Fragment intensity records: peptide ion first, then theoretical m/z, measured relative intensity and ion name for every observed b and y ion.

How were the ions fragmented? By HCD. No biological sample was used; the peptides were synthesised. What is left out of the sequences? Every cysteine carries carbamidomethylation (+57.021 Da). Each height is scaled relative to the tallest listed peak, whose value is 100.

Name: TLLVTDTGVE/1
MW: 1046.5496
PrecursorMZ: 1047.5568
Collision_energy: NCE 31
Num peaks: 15
148.060 4 y1
215.139 68 b2
247.129 5 y2
304.150 4 y3
328.223 100 b3
405.198 10 y4
427.292 26 b4
520.225 3 y5
528.339 10 b5
621.273 10 y6
643.366 8 b6
720.341 2 y7
744.414 7 b7
801.435 12 b8
900.504 3 b9

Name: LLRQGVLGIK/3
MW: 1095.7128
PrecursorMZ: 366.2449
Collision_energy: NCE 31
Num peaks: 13
147.113 78 y1
215.655 4 y4++
260.197 22 y2
317.218 48 y3
383.277 8 b3
430.302 52 y4
435.780 39 y8++
492.322 100 y9++
511.335 4 b4
568.357 46 b5
586.392 5 y6
667.425 23 b6
837.531 20 b8

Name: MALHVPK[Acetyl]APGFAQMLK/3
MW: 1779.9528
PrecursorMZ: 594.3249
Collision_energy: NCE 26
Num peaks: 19
147.113 8 y1
203.085 4 b2
260.197 2 y2
391.237 2 y3
410.231 28 b7++
445.749 14 b8++
446.241 100 y8++
453.228 6 b4
552.296 35 b5
590.333 6 y5
649.349 2 b6
737.401 9 y6
794.423 12 y7
819.455 11 b7
825.463 13 y15++
890.492 33 b8
891.476 81 y8
962.513 6 y9
1229.671 2 y11

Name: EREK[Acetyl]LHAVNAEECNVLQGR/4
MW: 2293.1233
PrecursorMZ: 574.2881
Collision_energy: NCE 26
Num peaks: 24
175.119 1 y1
232.140 10 y2
237.145 3 y4++
360.199 35 y3
418.225 2 b6++
423.716 3 y7++
440.562 2 b11+++
453.743 2 b7++
473.283 100 y4
483.576 5 b12+++
503.277 8 b8++
560.299 20 b9++
572.352 18 y5
595.817 38 b10++
607.956 14 b15+++
660.339 54 b11++
686.394 16 y6
698.383 2 b5
724.860 52 b12++
804.875 21 b13++
846.425 7 y7
861.897 53 b14++
911.431 9 b15++
975.468 2 y8

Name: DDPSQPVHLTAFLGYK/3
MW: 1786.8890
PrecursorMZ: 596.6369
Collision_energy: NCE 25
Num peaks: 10
231.061 25 b2
525.293 8 y9++
623.353 33 y11++
687.382 6 y12++
698.387 3 y6
730.898 31 y13++
779.425 100 y14++
799.435 8 y7
912.519 6 y8
1245.699 6 y11

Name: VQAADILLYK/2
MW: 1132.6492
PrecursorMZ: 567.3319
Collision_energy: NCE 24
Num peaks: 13
147.113 3 y1
228.134 45 b2
299.171 10 b3
310.176 4 y2
370.208 2 b4
423.260 3 y3
517.798 11 y9++
536.344 4 y4
649.428 3 y5
764.455 7 y6
835.492 18 y7
906.529 100 y8
1034.588 4 y9

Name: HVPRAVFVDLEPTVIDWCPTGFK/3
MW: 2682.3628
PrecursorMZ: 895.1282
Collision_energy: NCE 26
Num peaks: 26
147.113 8 y1
237.135 42 b2
453.769 8 b8++
511.283 33 b9++
549.303 12 y5
567.825 29 b10++
632.346 100 b11++
680.872 8 b12++
709.334 12 y6
710.850 83 y12++
731.396 12 b13++
775.371 8 y13++
780.930 17 b14++
837.472 17 b15++
1010.440 42 y8
1021.558 21 b9
1068.041 8 b18++
1123.524 42 y9
1134.642 17 b10
1222.593 8 y10
1224.125 21 y21++
1263.684 79 b11
1269.136 8 b22++
1323.640 8 y11
1420.693 50 y12
1549.736 8 y13